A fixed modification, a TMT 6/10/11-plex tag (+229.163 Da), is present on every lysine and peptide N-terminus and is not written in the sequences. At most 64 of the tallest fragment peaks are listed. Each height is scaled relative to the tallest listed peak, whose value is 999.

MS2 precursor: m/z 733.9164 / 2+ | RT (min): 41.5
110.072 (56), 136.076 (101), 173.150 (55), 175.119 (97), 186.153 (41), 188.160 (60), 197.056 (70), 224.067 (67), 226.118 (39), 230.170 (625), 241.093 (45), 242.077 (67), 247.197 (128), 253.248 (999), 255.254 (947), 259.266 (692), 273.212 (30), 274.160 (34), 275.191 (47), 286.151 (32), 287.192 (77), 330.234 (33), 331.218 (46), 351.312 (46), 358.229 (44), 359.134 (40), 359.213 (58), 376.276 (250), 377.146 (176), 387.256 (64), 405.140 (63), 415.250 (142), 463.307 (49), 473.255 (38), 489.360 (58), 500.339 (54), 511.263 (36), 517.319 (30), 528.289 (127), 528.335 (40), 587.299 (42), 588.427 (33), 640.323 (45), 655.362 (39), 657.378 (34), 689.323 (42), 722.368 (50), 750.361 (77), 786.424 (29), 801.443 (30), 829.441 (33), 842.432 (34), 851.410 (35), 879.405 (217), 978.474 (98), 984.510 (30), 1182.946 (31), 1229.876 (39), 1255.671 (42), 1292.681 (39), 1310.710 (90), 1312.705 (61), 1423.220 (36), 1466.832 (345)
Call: ENGGYEVIK (probable)
Modified residues: only the fixed ones
Molecular formula: C60[13C]8H109N13[15N]2O20
Calculated monoisotopic mass: 1465.8182 Da
Mass error: +0.0 ppm
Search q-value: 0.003
Neutral mass: 1465.818 Da
Fragment assignments: 136.08 [imm. Y], 230.17 [tag ion], 331.22 [a1], 359.21 [b1], 376.28 [y1], 473.26 [b2], 489.36 [y2], 587.30 [b4], 588.43 [y3], 722.37 [a5], 750.36 [b5], 851.41 [a6], 879.41 [b6], 978.47 [b7], 1466.83 [precursor]

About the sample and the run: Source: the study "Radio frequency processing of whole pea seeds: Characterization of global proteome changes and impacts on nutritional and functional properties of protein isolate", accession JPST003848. Taxon: Lathyrus oleraceus subsp. oleraceus. Experimental condition: material: seed protein isolate. Proteolytic enzyme: trypsin. Measured on Q Exactive.